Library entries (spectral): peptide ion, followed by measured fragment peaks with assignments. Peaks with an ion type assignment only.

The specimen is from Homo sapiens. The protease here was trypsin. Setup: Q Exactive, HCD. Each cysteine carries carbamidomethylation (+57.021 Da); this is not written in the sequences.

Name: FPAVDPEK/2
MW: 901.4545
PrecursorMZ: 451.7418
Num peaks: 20
70.066 73 immonium P
72.082 42 immonium V
84.046 15 immonium E-H2O
84.082 32 immonium K-NH3
102.056 10 immonium E
120.082 100 immonium F
129.104 42 y1-H2O
130.088 21 y1-NH3
141.105 13 int PA-CO
147.115 43 y1
169.100 18 int PA
217.137 19 a2
227.107 8 int PE
245.130 13 b2
373.212 59 y3
378.206 68 y7²⁺
383.196 24 int PAVD
587.305 10 y5
658.353 33 y6
755.405 17 y7
Posterior probability: 99%

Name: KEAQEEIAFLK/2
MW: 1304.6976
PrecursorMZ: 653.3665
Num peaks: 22
101.072 26 immonium Q
102.056 11 immonium E
120.083 8 immonium F
129.104 14 y1-H2O
130.088 13 y1-NH3
147.115 40 y1
258.110 13 int QE
260.200 34 y2
312.158 36 b3-NH3
329.186 20 b3
407.271 35 y3
440.220 12 b4-NH3
478.308 49 y4
480.269 28 y8-H2O²⁺
569.258 11 b5-NH3
591.397 31 y5
698.301 8 b6-NH3
720.437 46 y6
849.482 100 y7
959.528 8 y8-H2O
960.516 55 y8-NH3
977.541 52 y8
Posterior probability: 99%